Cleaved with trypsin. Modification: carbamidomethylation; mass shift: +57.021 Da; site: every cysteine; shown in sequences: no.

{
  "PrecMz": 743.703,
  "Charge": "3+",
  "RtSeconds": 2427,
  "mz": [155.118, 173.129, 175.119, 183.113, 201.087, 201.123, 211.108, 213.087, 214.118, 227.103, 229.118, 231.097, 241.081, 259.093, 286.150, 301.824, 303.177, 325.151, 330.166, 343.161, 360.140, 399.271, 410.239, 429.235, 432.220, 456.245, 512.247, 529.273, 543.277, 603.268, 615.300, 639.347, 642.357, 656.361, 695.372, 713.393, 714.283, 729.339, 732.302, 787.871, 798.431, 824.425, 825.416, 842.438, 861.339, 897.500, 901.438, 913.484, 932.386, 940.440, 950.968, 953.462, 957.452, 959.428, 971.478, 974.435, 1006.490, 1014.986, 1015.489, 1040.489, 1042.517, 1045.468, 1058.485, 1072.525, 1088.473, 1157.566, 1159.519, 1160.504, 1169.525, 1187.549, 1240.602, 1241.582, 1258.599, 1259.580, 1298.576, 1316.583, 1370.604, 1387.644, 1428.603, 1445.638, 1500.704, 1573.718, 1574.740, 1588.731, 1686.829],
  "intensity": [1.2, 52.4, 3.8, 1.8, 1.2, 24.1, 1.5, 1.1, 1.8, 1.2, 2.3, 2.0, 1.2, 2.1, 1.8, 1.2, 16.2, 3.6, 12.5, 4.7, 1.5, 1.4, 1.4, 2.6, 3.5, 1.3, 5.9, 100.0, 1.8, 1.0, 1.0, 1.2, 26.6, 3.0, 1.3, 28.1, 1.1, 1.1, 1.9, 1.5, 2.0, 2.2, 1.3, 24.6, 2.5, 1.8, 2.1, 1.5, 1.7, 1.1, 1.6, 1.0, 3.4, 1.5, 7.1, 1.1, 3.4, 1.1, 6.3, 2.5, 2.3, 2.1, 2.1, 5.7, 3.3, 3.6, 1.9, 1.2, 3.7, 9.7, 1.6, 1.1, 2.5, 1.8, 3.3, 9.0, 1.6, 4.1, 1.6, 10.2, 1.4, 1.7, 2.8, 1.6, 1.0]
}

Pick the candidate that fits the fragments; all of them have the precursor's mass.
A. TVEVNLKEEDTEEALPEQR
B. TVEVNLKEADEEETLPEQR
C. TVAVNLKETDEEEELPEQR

A, TVEVNLKEEDTEEALPEQR.

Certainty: 99%
Identified fragments: a2 = 173.129, y1 = 175.119, b2-H2O = 183.113, internal EA = 201.087, b2 = 201.123, internal VE-H2O = 211.108, internal TE-H2O = 213.087, internal VN = 214.118, internal PE = 227.103, internal VE = 229.118, internal TE = 231.097, internal EE-H2O = 241.081, internal EE = 259.093, y2-NH3 = 286.150, y2 = 303.177, internal EVN-H2O = 325.151, b3 = 330.166, internal EVN = 343.161, internal TEE = 360.140, b4 = 429.235, y3 = 432.220, internal EVNL = 456.245, y4-NH3 = 512.247, y4 = 529.273, b5 = 543.277, y5 = 642.357, b6 = 656.361, y6 = 713.393, y7-H2O = 824.425, y7-NH3 = 825.416, y7 = 842.438, y8-H2O = 953.462, y8 = 971.478, y17++ = 1014.986, y9 = 1072.525, b10 = 1157.566, y10 = 1187.549, b11-H2O = 1240.602, b11-NH3 = 1241.582, y11-H2O = 1298.576, y11 = 1316.583, y12-NH3 = 1428.603, y12 = 1445.638, y13 = 1573.718, y14 = 1686.829